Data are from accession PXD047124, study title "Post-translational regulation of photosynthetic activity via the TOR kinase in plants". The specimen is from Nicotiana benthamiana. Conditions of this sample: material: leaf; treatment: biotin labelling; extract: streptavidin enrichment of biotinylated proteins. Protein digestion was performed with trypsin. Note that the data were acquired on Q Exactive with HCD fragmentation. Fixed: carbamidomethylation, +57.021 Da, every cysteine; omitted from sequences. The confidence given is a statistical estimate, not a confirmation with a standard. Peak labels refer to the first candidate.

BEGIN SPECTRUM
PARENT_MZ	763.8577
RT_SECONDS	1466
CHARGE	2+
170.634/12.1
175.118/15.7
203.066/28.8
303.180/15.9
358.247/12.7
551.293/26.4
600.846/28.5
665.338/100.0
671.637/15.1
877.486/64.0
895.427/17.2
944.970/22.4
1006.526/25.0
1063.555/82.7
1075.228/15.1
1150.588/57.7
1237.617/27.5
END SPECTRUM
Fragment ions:
175.118,y1 +R
303.180,y2 +Q
551.293,y4 +FT
665.338,y5 +N
877.486,y7 +LV
1006.526,y8 +E
1063.555,y9 +G
1150.588,y10 +S
1237.617,y11 +S
203.066,b2 +SD
ID: SDSSSGELVNFTQR (very strong)
Calculated mass: 1525.7009 Da | Precursor error: -0.0 ppm | Explained intensity: 78% | Bonds covered: 10 of 13 | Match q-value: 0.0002 | Neutral mass: 1525.701 Da | Stretches of unproven order: S1-D2, L8-V9, F11-T12